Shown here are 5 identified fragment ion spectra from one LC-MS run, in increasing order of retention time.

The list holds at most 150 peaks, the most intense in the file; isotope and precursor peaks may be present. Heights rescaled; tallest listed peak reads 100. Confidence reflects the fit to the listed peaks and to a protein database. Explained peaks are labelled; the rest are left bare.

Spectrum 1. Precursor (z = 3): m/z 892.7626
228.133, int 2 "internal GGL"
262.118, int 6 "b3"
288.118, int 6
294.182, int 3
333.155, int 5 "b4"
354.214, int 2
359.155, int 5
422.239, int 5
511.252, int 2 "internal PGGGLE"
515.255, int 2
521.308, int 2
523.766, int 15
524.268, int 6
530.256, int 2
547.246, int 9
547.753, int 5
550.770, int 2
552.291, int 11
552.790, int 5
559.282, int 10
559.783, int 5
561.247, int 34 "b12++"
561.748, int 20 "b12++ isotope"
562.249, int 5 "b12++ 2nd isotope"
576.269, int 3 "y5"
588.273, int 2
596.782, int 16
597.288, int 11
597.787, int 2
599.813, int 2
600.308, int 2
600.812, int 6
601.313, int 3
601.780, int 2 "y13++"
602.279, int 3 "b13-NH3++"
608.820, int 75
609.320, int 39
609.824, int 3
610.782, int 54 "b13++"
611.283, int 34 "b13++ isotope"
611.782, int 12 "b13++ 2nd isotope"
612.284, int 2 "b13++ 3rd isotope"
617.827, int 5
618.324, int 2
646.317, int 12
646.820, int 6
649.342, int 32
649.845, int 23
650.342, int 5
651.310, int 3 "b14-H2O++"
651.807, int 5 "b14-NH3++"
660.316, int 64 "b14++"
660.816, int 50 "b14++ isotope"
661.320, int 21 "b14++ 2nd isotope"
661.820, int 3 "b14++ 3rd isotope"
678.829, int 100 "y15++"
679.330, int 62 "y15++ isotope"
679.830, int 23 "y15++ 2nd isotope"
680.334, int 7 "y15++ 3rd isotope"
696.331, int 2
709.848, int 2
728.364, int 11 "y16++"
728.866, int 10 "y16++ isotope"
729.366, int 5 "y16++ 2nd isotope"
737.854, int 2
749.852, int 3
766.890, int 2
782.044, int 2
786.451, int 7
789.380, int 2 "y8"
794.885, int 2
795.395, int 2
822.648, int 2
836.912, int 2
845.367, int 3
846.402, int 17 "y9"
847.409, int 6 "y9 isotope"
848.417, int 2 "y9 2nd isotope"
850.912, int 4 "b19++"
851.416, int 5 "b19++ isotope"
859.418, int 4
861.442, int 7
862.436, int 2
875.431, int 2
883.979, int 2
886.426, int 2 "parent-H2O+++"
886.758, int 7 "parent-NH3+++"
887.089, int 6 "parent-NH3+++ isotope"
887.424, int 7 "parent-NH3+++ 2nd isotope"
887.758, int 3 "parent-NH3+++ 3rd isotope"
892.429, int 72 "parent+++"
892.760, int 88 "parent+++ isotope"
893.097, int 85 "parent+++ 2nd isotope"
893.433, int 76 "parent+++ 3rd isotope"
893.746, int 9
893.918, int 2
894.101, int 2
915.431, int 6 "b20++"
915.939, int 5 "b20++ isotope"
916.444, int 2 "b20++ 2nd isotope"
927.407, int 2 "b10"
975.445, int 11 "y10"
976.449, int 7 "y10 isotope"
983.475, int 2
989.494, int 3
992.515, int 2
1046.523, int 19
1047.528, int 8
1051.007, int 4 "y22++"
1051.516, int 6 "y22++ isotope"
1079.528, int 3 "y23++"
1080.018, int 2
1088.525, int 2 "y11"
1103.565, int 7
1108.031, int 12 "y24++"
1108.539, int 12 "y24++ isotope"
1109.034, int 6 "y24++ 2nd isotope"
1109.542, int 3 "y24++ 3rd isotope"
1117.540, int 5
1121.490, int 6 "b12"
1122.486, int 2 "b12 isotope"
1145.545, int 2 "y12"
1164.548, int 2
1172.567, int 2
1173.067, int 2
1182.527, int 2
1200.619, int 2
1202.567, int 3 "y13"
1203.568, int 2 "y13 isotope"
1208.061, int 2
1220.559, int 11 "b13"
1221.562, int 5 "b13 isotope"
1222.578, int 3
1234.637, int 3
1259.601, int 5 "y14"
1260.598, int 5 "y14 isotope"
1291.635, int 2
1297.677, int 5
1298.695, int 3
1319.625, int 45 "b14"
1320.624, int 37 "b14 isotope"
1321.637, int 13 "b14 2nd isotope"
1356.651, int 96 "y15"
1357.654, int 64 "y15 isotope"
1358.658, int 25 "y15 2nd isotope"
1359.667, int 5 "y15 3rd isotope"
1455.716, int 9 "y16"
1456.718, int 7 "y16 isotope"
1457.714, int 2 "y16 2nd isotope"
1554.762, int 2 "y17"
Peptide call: GGFAQGGHSQGHVVPGGGLEGGGVASQDR via the M+1 peak
P(correct): 90%
Theoretical neutral mass: 2674.2596 Da
Source protein: Scaffold attachment factor B2 (SAFB2, Q14151)

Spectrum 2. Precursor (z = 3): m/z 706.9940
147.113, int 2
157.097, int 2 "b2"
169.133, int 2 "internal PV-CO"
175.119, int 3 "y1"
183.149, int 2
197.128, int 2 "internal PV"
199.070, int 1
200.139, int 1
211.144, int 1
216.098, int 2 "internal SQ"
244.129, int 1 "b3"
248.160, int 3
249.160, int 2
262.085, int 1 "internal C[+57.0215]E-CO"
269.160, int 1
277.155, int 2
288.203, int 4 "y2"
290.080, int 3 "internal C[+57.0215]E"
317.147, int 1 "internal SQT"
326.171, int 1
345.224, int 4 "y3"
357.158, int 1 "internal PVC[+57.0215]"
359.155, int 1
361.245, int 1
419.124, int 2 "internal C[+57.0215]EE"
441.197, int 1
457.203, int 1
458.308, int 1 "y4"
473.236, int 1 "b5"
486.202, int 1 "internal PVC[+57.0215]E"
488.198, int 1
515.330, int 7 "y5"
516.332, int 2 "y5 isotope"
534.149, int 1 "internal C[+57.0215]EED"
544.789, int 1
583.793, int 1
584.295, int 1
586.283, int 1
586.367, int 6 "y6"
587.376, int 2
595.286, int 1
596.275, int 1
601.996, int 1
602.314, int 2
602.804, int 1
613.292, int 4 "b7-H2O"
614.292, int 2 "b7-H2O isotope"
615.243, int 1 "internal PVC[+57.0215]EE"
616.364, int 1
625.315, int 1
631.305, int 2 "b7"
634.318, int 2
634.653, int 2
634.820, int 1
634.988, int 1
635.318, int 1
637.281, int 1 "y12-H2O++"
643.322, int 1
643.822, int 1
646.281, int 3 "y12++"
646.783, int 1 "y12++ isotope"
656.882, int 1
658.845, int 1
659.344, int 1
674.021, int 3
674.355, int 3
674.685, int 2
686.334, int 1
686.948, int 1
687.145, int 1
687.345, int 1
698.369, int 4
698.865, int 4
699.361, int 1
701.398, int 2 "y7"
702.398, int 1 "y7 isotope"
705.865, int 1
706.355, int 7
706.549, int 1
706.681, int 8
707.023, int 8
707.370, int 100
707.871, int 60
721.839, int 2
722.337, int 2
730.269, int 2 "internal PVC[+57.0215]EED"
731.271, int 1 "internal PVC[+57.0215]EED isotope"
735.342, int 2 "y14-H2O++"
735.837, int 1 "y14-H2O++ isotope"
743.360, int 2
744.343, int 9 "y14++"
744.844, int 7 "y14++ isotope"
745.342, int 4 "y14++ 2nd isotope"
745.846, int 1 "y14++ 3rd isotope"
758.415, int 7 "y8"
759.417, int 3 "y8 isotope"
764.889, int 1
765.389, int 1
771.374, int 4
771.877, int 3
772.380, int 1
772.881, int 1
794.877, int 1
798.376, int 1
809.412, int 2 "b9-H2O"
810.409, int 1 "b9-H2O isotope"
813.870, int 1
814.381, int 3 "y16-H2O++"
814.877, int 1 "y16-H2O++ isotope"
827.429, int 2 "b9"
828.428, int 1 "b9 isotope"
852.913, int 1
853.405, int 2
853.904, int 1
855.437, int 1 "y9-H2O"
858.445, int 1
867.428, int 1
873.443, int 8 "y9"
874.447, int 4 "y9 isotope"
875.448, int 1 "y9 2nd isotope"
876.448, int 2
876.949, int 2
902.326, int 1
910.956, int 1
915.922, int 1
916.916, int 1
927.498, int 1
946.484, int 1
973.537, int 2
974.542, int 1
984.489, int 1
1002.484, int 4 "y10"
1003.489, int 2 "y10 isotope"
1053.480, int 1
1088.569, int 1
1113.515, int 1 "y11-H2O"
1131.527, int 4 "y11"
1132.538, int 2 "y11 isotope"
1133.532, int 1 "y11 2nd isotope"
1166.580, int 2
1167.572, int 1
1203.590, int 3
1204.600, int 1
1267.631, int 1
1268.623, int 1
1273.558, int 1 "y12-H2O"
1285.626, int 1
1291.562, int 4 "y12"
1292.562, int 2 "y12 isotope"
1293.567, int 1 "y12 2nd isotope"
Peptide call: GVSQTGTPVC[+57.0215]EEDGDAGLGIR via the M+1 peak
P(correct): 90%
Theoretical neutral mass: 2116.9695 Da
Source protein: TP53-binding protein 1 (TP53BP1, Q12888)

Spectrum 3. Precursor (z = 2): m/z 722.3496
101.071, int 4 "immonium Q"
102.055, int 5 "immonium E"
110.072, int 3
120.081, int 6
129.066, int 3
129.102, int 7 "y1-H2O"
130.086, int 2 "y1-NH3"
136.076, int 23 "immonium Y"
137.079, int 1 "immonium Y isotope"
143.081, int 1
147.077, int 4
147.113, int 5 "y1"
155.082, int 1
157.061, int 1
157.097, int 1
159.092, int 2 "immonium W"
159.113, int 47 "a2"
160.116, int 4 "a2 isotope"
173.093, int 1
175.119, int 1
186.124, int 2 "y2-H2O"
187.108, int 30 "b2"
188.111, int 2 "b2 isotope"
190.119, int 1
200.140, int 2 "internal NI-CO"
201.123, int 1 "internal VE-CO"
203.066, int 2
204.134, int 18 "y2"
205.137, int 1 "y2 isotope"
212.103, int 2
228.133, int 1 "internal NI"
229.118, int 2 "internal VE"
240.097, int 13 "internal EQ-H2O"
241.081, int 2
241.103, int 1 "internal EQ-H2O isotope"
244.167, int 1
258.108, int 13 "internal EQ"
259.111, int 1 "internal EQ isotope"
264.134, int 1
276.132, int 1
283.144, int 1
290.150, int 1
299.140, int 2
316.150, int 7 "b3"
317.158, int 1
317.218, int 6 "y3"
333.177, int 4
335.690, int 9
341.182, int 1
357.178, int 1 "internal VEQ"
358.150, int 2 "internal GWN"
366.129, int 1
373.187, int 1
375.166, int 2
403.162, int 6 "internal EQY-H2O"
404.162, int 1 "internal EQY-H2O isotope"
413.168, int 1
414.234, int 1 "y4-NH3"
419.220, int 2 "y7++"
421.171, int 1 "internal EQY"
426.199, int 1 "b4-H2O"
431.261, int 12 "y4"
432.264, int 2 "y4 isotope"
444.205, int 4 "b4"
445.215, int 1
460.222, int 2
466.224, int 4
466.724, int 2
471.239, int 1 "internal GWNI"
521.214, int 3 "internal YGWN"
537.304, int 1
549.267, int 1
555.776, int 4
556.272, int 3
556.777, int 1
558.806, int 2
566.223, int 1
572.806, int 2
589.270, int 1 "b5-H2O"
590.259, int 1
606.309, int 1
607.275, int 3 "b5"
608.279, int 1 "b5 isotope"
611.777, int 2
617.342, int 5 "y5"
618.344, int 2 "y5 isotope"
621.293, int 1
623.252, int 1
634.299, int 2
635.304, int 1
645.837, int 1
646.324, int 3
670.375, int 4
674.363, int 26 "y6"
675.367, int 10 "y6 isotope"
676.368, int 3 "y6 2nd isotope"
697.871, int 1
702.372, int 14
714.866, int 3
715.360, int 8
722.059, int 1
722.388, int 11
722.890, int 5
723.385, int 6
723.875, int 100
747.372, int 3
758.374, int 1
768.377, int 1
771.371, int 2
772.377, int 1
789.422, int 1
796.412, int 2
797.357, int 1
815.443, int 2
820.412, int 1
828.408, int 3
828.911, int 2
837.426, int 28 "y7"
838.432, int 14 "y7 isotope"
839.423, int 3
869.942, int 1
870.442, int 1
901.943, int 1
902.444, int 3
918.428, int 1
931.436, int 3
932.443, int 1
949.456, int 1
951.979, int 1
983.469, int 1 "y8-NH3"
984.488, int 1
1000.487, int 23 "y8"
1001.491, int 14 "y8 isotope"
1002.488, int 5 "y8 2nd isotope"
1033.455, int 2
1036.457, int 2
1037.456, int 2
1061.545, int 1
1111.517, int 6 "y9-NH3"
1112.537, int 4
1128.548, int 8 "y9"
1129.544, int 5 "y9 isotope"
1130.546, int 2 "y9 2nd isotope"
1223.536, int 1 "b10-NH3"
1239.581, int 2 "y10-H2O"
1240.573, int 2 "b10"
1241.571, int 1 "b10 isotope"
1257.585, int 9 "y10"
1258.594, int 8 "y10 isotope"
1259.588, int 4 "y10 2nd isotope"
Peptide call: SVEQYYGWNIGK
P(correct): 99%
Theoretical neutral mass: 1442.6830 Da
Source protein: YEATS domain-containing protein 2 (YEATS2, Q9ULM3)

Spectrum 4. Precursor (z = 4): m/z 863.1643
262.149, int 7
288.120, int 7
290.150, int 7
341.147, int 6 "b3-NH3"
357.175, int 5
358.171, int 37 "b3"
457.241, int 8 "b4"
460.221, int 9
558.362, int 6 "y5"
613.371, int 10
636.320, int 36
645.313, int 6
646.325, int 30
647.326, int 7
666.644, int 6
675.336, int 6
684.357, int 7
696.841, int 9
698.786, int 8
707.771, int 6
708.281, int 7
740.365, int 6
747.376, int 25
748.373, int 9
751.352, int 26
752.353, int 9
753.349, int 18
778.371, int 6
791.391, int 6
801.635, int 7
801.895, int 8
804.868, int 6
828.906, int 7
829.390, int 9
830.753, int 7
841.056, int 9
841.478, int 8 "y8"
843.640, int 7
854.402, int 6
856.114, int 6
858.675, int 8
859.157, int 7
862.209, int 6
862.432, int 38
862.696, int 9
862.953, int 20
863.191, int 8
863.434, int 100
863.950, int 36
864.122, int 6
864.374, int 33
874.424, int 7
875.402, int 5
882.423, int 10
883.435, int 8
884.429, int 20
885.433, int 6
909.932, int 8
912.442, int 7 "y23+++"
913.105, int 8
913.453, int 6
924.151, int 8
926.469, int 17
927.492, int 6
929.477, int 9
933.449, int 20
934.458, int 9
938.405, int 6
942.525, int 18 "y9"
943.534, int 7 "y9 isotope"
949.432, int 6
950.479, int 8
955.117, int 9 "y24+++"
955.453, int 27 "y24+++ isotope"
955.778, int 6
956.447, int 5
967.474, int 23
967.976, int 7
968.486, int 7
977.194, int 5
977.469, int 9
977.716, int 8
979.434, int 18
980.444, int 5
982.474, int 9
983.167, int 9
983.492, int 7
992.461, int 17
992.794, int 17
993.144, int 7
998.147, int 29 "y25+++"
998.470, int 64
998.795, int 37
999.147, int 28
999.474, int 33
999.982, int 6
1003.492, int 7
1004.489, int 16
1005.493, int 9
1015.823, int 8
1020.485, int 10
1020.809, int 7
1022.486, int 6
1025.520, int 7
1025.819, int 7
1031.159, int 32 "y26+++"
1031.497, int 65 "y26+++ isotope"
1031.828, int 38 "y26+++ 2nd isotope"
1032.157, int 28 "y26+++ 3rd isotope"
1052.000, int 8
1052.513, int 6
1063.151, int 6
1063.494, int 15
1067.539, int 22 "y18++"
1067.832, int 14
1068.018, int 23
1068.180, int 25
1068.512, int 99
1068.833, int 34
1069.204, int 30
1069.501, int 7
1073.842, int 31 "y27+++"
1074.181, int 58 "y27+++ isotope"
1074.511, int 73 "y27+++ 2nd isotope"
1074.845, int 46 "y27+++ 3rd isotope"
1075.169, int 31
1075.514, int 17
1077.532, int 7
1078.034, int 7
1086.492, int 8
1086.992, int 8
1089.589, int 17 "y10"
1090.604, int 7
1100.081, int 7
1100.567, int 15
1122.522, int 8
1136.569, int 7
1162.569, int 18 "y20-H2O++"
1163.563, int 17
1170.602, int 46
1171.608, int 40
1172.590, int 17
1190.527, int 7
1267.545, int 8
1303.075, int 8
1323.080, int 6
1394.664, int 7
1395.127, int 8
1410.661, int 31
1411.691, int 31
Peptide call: TQQVEQDMFAHPYQYELNHFTPADAVLQK via the M+1 peak
P(correct): 90%
Theoretical neutral mass: 3447.6194 Da
Source protein: Exosome complex component 10 (EXOSC10, Q01780)

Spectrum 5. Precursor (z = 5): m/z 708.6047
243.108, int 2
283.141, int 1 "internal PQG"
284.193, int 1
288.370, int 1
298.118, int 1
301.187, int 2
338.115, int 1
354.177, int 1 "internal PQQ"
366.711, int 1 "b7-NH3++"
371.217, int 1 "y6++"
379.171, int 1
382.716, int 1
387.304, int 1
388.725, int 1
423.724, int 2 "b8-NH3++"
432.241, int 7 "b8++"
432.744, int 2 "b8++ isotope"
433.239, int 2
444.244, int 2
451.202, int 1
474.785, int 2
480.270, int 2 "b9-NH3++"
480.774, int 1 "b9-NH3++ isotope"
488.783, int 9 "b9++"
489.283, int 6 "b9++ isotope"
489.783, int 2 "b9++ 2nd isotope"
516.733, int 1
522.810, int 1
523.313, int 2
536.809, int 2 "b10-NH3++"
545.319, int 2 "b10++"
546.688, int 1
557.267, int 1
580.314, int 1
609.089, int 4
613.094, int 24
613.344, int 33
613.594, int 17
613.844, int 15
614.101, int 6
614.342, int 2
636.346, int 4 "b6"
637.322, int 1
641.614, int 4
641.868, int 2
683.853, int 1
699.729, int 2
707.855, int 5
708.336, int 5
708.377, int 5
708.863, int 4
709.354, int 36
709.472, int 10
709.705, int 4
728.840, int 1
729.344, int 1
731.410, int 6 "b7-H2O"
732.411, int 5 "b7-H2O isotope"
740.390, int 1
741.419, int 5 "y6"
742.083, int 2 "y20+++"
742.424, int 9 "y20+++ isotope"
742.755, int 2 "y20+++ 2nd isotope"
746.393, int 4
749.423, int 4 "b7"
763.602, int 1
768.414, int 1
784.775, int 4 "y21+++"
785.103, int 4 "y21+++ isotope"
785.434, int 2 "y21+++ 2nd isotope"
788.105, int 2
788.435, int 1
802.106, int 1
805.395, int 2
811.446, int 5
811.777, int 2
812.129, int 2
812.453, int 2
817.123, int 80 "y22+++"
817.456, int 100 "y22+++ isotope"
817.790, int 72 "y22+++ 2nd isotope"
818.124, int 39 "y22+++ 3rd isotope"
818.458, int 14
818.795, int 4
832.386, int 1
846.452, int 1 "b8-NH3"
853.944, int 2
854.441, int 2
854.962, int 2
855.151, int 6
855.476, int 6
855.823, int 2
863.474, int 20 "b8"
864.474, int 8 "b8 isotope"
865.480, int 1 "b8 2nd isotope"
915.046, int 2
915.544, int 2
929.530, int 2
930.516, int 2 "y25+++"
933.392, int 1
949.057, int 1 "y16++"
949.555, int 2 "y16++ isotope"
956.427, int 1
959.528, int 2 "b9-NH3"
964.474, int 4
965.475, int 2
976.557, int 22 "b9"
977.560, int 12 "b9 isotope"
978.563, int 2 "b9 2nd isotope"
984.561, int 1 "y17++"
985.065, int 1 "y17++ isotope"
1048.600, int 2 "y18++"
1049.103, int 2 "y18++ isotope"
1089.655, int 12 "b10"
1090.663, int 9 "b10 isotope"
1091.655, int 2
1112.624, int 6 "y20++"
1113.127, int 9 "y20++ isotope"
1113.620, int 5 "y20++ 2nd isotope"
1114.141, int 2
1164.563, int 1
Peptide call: TVHLANLNLLPQGAQATSELRQVLTKPQQQIK via the M+1 peak
P(correct): 90%
Theoretical neutral mass: 3536.9791 Da
Source protein: Zinc finger protein 532 (ZNF532, Q9HCE3)

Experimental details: Sample: Homo sapiens. The sample: strain: U2OS; treatment: hydroxyurea; time: 2 h; extract: His10-SUMO-2 conjugate purification (denaturing). Protein cleavage by trypsin. Spectra were acquired by HCD fragmentation.